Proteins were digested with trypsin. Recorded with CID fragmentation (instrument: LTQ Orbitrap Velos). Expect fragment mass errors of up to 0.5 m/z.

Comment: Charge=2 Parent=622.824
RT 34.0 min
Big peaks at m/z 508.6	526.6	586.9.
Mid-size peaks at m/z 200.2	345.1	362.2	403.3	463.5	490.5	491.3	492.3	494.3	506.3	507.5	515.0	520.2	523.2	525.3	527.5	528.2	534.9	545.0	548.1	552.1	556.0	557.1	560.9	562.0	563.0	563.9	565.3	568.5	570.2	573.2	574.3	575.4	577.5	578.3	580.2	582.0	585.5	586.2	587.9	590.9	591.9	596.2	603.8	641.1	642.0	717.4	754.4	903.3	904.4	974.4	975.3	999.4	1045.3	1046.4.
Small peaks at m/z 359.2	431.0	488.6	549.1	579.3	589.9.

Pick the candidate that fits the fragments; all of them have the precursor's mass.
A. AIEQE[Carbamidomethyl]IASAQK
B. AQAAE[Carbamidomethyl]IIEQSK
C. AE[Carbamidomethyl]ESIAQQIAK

AQAAE[Carbamidomethyl]IIEQSK, choice B.

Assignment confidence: 0.90
Identified fragments:
359.2 → y6 2+
362.2 → y3
523.2 → y9 2+
528.2 → b5
641.1 → b6
717.4 → y6
754.4 → b7
903.3 → y7
904.4 → y7 isotope
974.4 → y8
1045.3 → y9
1046.4 → y9 isotope